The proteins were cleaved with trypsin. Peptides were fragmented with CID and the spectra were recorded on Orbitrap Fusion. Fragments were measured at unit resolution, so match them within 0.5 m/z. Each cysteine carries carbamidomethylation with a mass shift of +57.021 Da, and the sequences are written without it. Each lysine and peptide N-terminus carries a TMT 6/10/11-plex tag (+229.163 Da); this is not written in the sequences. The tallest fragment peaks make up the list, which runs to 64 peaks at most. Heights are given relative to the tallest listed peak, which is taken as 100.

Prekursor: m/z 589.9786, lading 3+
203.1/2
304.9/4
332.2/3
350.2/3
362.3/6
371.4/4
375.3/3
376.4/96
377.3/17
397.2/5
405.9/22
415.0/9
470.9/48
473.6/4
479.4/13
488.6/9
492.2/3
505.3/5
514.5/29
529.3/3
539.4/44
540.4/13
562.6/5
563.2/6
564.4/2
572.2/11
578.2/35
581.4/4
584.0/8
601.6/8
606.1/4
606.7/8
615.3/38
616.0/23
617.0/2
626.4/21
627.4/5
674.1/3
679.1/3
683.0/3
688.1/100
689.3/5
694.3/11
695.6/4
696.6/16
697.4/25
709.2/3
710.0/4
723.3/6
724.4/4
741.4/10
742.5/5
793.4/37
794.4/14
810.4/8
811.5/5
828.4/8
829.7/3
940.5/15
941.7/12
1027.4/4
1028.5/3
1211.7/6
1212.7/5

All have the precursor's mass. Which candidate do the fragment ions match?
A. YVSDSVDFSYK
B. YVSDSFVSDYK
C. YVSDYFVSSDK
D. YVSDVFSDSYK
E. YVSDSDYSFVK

Choice D, YVSDVFSDSYK. Match counts for b and y ions: 6 for A, 8 for B, 5 for C, 14 for D and 5 for E.

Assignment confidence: firm, 99%
Explained peaks: 376.4 is y1, 539.4 is y2, 626.4 is y3, 741.4 is y4, 371.4 is y4 2+, 828.4 is y5, 415.0 is y5 2+, 488.6 is y6 2+, 492.2 is b2, 694.3 is b4, 793.4 is b5, 397.2 is b5 2+, 940.5 is b6, 470.9 is b6 2+, 1027.4 is b7, 514.5 is b7 2+, 572.2 is b8 2+, 615.3 is b9 2+, 696.6 is b10 2+, 723.3 is y4-H2O, 810.4 is y5-H2O, 405.9 is y5-H2O 2+, 479.4 is y6-H2O 2+, 505.3 is b7-H2O 2+, 1211.7 is b9-H2O, 688.1 is b10-H2O 2+ or y10 2+, 377.3 is y1 iso1, 540.4 is y2 iso1, 627.4 is y3 iso1, 742.5 is y4 iso1, 794.4 is b5 iso1, 1028.5 is b7 iso1, 1212.7 is b9-H2O iso1